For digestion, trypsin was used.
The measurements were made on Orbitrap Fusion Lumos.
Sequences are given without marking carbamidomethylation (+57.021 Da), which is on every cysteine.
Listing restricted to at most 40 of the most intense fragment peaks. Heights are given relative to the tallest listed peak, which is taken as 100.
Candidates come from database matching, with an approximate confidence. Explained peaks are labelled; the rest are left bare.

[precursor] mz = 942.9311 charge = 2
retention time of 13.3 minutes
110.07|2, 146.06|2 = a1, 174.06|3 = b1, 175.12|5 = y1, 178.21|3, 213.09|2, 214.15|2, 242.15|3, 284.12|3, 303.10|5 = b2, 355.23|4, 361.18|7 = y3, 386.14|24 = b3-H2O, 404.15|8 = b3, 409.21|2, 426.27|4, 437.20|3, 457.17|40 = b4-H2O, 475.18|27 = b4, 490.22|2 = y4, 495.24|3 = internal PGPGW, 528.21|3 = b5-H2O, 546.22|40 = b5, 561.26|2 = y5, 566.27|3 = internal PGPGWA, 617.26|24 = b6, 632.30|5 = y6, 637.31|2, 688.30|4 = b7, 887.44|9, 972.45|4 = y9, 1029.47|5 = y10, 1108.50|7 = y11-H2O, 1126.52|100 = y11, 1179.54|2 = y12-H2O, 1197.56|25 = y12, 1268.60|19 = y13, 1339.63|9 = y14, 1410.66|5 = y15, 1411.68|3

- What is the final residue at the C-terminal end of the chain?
  Arginine, symbol R.

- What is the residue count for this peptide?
  19 residues in total.

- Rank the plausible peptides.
  (ac)-METAAAAAPGPGWAAEGER (99%)

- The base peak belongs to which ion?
  At m/z 1126.52 the ion is y11, which denotes the last 11 residues (PGPGWAAEGER), charge 1+.